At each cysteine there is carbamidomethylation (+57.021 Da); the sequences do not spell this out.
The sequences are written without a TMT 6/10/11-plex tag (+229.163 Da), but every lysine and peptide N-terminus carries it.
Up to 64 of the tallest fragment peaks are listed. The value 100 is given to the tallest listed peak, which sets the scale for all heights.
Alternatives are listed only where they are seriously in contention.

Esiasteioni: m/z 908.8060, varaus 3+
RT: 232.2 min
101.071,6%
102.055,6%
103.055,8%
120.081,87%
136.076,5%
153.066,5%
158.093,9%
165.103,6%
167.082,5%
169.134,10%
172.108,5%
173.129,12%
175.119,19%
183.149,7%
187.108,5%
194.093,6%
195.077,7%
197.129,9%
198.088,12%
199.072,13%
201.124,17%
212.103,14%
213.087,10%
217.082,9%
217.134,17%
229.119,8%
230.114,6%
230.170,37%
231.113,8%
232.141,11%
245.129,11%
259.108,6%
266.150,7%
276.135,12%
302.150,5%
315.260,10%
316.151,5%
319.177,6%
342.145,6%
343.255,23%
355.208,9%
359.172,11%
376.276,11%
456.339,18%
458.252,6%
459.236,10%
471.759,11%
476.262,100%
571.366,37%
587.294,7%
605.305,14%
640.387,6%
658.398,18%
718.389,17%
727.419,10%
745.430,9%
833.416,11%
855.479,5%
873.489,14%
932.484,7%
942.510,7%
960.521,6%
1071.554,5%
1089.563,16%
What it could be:
1. ILDSSQSEFQTVDLVDLEPFGR 99%
Formula: C118[13C]4H191N28[15N]O41
Matched intensity: 79%
Backbone bonds with an ion: 15 of 21
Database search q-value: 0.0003
Residues whose order the peaks leave open: F9-L14, P19-F20
Interpreted peaks: y1 = 175.119 | y2 = 232.141 | y4 = 476.262 | y5 = 605.305 | y6 = 718.389 | y7 = 833.416 | y8 = 932.484 | b1 = 343.255 | b2 = 456.339 | b3 = 571.366 | b4 = 658.398 | b5 = 745.430 | b6 = 873.489 | b7 = 960.521 | b8 = 1089.563 | y1-17 = 158.093 | y4-18 = 458.252 | y4-17 = 459.236 | y5-18 = 587.294 | b4-18 = 640.387 | b5-18 = 727.419 | b6-18 = 855.479 | b7-18 = 942.510 | b8-18 = 1071.554 | a1 = 315.260 | internal TV-28 = 173.129 | internal SE-18 = 199.072 | internal TV = 201.124 | internal QT-18 = 212.103 | internal SE = 217.082 | internal PF-28 = 217.134 | internal LD = 229.119 | internal QT = 230.114 | internal PF = 245.129 | internal FQ = 276.135 | internal PFG = 302.150 | internal LDS = 316.151 | imm(Q) = 101.071 | imm(E) = 102.055 | imm(F) = 120.081 | whole tag = 230.170

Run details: Sample: Emiliania huxleyi. Cleaved with trypsin. Mass spectrometer: Q Exactive HF. Fragmentation method: HCD.